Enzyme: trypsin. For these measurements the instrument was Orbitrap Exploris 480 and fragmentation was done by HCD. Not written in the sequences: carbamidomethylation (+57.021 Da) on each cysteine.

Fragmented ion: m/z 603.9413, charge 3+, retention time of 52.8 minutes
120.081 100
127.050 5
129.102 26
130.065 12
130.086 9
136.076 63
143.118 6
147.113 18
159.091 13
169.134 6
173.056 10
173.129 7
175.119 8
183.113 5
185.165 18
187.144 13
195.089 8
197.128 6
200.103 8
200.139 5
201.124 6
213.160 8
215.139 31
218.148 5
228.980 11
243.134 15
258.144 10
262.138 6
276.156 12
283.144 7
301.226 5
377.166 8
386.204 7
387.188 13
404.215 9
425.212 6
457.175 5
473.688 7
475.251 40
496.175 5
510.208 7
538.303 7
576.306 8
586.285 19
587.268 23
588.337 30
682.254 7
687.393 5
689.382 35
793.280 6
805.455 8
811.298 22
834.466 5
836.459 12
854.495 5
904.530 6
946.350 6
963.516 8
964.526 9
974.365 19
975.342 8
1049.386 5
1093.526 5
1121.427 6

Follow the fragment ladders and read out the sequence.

Taking the precursor at m/z 603.9413 with its charge of 3+, we get a neutral mass of 1808.802 Da.

In the y series, reading runs from the C-terminus and begins at water plus a proton (19.018):
y1 147.113: +128.095 = K
y2 276.156: +129.043 = E
y3 404.215: +128.059 = Q
y4 475.251: +71.036 = A
y5 588.337: +113.086 = L/I
y6 689.382: +101.045 = T
y7 836.459: +147.077 = F
What remains between the final y ion and the whole peptide (MH+)? 973.35 = residues left unassigned

Reading from the N-terminal end, the b series starts at a proton (1.007):
b2 173.056: +172.049 = a gap, perhaps D + G
b? 496.175: +323.119 = a gap, perhaps H + W
b? 682.254: +186.079 = W
b? 811.298: +129.044 = E
b? 974.365: +163.067 = Y
b? 1121.427: +147.062 = F

From these steps alone: [gap 172.049][gap 323.119]WEYFTLAQEK. Mass does not tell L from I, so L stands for either.

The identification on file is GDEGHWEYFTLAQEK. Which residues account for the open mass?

172.049: GD, 172.048 by calculation
323.119: EGH, 323.123 by calculation
The whole peptide comes to 1808.801 Da, against 1808.802 measured.

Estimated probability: 99%
Fragment annotation: 147.113 [y1 +K], 276.156 [y2 +E], 404.215 [y3 +Q], 475.251 [y4 +A], 588.337 [y5 +L], 689.382 [y6 +T], 836.459 [y7 +F], 173.056 [b2 +GD], 496.175 [b5 +EGH], 682.254 [b6 +W], 811.298 [b7 +E], 974.365 [b8 +Y], 1121.427 [b9 +F], 129.102 [y1-H2O], 130.086 [y1-NH3], 258.144 [y2-H2O], 386.204 [y3-H2O], 387.188 [y3-NH3], 793.280 [b7-H2O], 187.144 [int TL-CO], 195.089 [int GH], 197.128 [int TL-H2O], 200.103 [int AQ], 215.139 [int TL], 510.208 [int EGHW], 120.081 [imm F], 136.076 [imm Y], 159.091 [imm W]